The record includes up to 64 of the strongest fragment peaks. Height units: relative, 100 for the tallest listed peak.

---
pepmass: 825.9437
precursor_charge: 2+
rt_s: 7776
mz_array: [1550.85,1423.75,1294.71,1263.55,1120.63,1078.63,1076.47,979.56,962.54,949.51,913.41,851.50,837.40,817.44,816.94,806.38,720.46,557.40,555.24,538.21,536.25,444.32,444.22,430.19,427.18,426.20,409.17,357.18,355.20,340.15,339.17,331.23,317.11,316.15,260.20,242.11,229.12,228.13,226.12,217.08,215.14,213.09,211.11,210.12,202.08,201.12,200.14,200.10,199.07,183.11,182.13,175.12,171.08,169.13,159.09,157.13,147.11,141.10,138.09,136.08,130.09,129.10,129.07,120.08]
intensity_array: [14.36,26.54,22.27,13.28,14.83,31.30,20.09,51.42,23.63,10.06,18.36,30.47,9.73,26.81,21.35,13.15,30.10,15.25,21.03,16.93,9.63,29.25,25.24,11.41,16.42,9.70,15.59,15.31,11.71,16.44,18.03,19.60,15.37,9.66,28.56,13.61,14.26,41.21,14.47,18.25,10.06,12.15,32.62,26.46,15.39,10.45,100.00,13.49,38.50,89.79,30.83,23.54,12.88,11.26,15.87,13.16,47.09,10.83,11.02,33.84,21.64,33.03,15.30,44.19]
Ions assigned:
147.11  y1
260.20  y2
331.23  y3
444.32  y4
557.40  y5
720.46  y6
851.50  y7
979.56  y8
1078.63  y9
1294.71  y11
1423.75  y12
228.13  b2
357.18  b3
129.10  y1-H2O
130.09  y1-NH3
962.54  y8-NH3
210.12  b2-H2O
211.11  b2-NH3
339.17  b3-H2O
340.15  b3-NH3
426.20  b4-H2O
427.18  b4-NH3
555.24  b5-H2O
913.41  b8-H2O
1076.47  b9-H2O
200.14  a2
816.94  precursor-H2O^2
199.07  int ES-H2O
201.12  int VE-CO
217.08  int ES
229.12  int VE
316.15  int VES
536.25  int QMYL
136.08  imm. Y
817.44  precursor-H2O^2 M+1
Likeliest peptide: QVESEVQMYLLALK (0.99)
Mods: none
Molecular formula: C74H123N17O23S
Calculated monoisotopic mass: 1649.8698 Da
Precursor error: +1.8 ppm
Explained intensity: 64%
Bonds covered: 11 of 13
Source protein: Vitellogenin domain-containing protein (mttp, A0A8C4DHA7)

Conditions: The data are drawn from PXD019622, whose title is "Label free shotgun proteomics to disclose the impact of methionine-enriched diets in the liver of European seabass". The sample is from Dicentrarchus labrax. Sample conditions: material: liver; time: 85 days of feeding. Digest: trypsin. The spectra were recorded on Q Exactive.